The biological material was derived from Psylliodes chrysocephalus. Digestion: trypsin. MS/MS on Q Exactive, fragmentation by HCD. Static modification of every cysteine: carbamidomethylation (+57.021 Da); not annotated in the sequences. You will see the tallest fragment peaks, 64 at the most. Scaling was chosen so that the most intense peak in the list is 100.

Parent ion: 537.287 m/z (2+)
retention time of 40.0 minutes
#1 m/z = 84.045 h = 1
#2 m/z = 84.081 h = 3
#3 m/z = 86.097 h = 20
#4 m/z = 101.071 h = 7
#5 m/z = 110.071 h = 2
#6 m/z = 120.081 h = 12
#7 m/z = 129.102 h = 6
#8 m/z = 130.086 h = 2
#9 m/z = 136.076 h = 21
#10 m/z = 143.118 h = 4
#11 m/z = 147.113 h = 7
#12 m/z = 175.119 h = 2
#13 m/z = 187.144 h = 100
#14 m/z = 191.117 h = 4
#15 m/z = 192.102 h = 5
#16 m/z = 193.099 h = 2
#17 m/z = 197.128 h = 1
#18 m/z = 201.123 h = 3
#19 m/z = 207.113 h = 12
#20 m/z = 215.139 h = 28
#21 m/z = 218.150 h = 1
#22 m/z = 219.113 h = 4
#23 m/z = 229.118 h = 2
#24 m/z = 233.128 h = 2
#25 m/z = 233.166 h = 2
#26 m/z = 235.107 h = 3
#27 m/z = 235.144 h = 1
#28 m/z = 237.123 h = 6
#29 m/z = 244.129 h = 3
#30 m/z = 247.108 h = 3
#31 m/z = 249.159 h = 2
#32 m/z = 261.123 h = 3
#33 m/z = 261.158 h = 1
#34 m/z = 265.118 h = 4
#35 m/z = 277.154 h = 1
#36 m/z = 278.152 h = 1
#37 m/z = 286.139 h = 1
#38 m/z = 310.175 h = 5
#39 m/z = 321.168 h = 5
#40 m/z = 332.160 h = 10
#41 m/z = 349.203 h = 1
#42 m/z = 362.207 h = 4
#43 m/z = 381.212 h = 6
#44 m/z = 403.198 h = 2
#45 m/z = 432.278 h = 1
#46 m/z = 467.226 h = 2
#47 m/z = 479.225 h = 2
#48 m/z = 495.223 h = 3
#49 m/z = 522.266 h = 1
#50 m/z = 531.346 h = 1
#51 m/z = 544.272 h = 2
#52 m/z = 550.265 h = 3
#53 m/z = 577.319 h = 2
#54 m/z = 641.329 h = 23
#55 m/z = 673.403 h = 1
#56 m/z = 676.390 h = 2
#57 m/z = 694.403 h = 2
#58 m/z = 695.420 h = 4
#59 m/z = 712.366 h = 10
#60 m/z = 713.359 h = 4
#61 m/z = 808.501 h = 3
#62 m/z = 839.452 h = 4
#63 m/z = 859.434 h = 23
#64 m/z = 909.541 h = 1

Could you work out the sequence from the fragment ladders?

At charge 2+, a precursor m/z of 537.287 gives a neutral mass of 1072.559 Da.

y-ion ladder, read starting at the C-terminus, from H2O plus a proton (19.018):
y1 147.113: +128.095 = K
y2 310.175: +163.062 = Y
y3 381.212: +71.037 = A
y4 544.272: +163.060 = Y
y5 641.329: +97.057 = P
y6 712.366: +71.037 = A
y7 859.434: +147.068 = F
From the final y ion to the full peptide (MH+): 214.13 = possibly L/I + T

From a start of one proton (1.007), the b ions read from the N-terminal end:
b2 215.139: +214.132 = possibly L/I + T
b3 362.207: +147.068 = F

These singly charged ions give only part of the sequence: <214.132>FAPYAYK.

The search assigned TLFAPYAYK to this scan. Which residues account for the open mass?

214.132 = TL (calculated 214.132)
Total: 1072.559 Da calculated, 1072.559 Da from the precursor.

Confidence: 0.99
Labelled peaks: 147.113 [y1], 310.175 [y2], 381.212 [y3], 544.272 [y4], 641.329 [y5], 321.168 [y5++], 712.366 [y6], 859.434 [y7], 215.139 [b2], 362.207 [b3], 129.102 [y1-H2O], 130.086 [y1-NH3], 197.128 [b2-H2O], 187.144 [a2], 191.117 [internal FA-CO], 207.113 [internal YA-CO], 219.113 [internal FA], 233.128 [internal PY-CO], 233.166 [internal LF-CO], 235.107 [internal YA], 261.123 [internal PY], 261.158 [internal LF], 332.160 [internal APY], 403.198 [internal APYA], 479.225 [internal FAPY], 495.223 [internal PYAY], 84.081 [imm. K-NH3], 86.097 [imm. L/I], 120.081 [imm. F], 136.076 [imm. Y]